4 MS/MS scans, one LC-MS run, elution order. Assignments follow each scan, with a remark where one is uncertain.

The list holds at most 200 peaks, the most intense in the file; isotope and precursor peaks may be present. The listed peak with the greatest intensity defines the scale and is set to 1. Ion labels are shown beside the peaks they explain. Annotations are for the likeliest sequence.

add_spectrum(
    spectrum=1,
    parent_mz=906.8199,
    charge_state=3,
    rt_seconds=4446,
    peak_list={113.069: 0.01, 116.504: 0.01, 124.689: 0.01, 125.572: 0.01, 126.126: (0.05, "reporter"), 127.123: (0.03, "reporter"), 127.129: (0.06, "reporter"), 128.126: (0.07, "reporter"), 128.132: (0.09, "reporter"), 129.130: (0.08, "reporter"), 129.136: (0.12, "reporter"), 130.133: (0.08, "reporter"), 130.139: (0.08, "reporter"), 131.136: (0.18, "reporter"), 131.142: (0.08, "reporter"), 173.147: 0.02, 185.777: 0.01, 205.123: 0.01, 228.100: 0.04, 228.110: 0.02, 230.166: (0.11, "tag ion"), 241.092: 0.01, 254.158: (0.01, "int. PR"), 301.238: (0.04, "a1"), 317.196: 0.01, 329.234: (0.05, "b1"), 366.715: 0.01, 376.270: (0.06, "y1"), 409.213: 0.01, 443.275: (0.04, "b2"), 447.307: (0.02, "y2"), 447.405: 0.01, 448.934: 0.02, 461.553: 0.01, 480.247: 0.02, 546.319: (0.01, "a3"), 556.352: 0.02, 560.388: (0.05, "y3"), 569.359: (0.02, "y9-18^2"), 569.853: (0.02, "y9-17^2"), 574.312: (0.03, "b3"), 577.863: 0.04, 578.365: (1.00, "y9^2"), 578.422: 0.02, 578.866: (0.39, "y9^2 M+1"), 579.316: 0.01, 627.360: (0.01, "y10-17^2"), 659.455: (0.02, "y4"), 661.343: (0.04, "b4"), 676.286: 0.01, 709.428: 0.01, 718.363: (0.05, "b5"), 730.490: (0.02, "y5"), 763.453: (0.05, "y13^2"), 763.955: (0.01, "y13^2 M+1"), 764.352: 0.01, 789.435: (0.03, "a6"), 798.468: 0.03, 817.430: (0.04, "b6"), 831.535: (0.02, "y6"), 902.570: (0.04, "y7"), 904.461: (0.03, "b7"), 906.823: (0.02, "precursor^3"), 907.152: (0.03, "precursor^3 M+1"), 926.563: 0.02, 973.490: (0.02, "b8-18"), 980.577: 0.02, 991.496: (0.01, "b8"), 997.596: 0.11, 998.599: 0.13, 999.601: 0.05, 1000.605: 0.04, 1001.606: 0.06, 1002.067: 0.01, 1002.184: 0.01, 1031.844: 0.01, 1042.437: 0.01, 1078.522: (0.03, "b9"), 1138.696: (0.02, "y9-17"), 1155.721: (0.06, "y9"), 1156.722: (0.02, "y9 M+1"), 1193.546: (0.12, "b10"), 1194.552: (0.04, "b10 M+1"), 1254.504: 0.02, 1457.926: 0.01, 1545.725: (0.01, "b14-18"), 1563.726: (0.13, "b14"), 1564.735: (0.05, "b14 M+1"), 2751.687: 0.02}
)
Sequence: [TMT6plex]-VNMSGVSSSN[Deamidated]GVVDPRATAVLAK[TMT6plex] (prob. 0.90)
Molecular formula: C110[13C]8H202N30[15N]2O38S | Calculated mass: 2717.4788 Da | Observed mass: 2717.438 Da

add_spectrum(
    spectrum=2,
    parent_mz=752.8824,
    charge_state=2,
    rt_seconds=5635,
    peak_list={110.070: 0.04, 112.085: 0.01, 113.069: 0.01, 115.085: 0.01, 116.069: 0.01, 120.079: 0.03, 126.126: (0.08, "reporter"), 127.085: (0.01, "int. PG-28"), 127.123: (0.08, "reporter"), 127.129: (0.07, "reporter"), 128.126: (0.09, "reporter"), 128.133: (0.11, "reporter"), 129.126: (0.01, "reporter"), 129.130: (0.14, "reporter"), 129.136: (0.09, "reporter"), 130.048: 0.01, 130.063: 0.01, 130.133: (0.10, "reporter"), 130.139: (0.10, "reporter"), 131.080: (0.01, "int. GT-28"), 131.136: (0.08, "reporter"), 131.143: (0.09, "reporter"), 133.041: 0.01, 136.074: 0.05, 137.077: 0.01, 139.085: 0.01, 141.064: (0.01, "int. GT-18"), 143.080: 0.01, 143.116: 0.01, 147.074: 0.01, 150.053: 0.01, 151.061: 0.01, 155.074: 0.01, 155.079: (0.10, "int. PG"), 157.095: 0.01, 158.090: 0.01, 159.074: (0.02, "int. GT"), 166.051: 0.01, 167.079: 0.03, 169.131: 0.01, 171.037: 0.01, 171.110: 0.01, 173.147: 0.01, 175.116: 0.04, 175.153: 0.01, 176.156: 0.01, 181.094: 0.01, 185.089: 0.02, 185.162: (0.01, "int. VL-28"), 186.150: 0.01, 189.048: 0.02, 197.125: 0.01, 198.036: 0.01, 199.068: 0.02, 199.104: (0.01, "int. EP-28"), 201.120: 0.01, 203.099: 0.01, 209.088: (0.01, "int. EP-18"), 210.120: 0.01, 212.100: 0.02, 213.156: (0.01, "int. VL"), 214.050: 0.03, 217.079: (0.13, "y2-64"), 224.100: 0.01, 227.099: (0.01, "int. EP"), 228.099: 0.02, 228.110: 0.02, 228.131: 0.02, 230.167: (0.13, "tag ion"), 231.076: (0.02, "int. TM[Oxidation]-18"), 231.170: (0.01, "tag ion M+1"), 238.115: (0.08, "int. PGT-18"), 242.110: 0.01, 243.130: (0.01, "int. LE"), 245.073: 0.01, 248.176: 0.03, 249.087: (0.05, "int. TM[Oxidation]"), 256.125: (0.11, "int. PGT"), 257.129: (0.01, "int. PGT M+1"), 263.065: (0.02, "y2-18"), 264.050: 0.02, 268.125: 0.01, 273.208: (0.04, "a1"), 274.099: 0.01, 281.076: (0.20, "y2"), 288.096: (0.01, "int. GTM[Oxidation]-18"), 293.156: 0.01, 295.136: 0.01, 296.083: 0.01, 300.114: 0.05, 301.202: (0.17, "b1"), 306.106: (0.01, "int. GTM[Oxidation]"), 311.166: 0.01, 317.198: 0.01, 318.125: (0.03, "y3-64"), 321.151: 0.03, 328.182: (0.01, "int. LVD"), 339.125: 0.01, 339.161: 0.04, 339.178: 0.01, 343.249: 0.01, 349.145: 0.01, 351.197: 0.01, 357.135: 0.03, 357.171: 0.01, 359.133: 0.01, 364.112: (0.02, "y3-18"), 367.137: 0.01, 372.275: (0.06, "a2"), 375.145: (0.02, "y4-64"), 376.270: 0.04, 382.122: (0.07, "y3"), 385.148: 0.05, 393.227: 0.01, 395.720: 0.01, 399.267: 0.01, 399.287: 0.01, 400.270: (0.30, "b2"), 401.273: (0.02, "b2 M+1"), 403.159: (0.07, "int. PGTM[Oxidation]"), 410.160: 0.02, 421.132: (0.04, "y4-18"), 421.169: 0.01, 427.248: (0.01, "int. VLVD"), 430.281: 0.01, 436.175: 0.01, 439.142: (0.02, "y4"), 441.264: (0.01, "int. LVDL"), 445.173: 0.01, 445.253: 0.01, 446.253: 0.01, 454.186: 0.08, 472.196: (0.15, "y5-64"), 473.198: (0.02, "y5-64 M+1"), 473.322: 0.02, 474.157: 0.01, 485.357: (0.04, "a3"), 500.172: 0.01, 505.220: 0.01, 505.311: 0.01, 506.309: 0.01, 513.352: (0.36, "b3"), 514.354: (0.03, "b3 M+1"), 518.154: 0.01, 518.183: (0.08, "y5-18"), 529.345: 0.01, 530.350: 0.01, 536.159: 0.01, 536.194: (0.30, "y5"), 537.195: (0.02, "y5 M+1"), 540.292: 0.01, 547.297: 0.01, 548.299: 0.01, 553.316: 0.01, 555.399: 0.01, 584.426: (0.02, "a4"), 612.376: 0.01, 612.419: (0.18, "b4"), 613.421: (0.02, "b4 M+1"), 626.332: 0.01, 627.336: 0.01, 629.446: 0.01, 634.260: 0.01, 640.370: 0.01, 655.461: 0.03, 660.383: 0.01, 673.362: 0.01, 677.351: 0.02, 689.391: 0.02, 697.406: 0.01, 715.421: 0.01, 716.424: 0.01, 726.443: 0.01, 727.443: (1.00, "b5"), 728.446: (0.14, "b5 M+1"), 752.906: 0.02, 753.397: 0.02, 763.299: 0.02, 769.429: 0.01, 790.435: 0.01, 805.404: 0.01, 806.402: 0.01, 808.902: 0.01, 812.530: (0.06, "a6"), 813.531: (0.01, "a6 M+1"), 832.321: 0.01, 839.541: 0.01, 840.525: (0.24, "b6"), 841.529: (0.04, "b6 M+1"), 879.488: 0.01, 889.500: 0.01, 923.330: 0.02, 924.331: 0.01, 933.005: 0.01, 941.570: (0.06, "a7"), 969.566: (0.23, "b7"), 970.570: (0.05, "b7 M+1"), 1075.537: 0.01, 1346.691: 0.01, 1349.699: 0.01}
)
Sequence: [TMT6plex]-AVLVDLEPGTM[Oxidation]D (prob. 0.99)
Molecular formula: C62[13C]4H110N13[15N]O23S | Calculated mass: 1503.7694 Da | Observed mass: 1503.750 Da

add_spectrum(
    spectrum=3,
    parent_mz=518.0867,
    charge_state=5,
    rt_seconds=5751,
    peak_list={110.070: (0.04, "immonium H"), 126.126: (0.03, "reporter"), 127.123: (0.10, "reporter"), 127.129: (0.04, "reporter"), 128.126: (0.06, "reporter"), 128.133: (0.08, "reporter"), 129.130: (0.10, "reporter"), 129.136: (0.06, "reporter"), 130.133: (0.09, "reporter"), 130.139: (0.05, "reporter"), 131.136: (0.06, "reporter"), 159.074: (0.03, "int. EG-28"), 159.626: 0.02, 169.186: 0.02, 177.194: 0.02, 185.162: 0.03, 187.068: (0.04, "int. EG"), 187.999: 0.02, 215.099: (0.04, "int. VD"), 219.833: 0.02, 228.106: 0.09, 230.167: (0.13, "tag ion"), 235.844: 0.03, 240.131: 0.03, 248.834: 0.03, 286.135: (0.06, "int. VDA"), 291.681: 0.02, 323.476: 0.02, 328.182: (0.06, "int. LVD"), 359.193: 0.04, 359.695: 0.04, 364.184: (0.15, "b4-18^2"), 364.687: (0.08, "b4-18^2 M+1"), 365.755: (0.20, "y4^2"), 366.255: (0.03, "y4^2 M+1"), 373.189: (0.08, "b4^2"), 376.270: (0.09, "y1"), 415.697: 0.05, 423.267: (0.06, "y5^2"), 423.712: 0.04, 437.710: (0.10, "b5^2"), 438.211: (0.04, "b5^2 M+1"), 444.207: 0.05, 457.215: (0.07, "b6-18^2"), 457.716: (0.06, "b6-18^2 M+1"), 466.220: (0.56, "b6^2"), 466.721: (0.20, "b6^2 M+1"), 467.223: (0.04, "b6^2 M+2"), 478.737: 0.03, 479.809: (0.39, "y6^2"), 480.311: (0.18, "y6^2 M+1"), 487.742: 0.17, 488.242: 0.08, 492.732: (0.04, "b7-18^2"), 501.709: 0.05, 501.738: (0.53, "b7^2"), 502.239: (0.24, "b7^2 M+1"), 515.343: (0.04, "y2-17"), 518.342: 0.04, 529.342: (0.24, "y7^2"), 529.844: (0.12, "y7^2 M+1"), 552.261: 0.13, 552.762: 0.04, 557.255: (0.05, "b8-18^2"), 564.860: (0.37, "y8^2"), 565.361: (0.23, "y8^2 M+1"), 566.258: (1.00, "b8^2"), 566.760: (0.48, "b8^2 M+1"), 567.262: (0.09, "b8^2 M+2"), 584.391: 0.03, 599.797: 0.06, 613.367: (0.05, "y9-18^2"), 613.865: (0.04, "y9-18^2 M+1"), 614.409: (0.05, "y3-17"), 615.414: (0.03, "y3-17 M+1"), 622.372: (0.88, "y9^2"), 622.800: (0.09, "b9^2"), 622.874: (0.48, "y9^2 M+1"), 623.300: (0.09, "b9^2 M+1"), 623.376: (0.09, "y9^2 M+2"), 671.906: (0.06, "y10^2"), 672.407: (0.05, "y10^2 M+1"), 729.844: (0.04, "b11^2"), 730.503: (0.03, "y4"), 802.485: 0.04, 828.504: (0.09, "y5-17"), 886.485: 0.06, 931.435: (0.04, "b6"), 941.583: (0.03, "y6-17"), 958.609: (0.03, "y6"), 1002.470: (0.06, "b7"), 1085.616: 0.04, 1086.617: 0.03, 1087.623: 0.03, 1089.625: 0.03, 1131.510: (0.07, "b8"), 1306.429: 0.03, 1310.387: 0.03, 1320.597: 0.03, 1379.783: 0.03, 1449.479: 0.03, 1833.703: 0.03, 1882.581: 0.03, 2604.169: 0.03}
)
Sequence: [TMT6plex]-GH[Carbamidomethyl]YTEGAELVDAVLDVVRK[TMT6plex] (prob. 0.70)
Observed mass: 2585.397 Da

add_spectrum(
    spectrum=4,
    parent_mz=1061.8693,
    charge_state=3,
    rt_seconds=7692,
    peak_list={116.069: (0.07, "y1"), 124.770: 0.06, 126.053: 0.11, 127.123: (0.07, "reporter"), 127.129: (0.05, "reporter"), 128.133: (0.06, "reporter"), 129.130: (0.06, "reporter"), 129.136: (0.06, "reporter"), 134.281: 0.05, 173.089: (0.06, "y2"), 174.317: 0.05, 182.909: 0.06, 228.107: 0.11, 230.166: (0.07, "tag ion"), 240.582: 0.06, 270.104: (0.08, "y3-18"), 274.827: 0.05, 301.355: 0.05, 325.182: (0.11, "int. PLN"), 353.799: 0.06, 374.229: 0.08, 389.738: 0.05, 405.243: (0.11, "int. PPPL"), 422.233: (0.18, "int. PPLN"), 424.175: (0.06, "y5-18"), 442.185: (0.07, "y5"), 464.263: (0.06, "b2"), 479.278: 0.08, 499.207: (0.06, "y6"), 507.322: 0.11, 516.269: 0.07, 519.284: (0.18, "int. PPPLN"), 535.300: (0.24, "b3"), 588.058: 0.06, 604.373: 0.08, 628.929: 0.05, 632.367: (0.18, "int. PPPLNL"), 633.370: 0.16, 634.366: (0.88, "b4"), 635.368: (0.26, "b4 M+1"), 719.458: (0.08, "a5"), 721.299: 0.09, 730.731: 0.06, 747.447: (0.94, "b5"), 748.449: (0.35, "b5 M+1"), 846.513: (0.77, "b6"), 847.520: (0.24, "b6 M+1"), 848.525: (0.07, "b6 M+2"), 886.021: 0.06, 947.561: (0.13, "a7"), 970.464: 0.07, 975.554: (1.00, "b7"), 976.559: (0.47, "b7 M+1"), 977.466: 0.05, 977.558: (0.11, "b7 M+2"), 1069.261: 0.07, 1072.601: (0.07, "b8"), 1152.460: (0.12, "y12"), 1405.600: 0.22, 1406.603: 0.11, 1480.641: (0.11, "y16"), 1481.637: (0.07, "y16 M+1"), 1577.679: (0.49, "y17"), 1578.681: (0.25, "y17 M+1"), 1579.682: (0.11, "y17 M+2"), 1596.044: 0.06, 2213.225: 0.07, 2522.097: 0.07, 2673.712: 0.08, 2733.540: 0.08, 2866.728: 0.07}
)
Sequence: [TMT6plex]-FSAVLVEPPPLNLPSAGLSSQELSGPGDGP and a sodium ion in place of a proton (+21.982 Da), position not fixed by the fragments (prob. 0.40)
Observed mass: 3182.586 Da

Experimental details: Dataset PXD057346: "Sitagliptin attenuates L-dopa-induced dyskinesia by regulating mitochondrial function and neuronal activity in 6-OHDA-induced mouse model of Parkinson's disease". Source organism: Mus musculus. Experimental condition: run type: fraction series; material: striatum; mixed conditions: vehicle + L-dopa and sitagliptin + L-dopa; fraction: fraction 09. Proteins were digested with trypsin. Measured on Orbitrap Exploris 240 (HCD).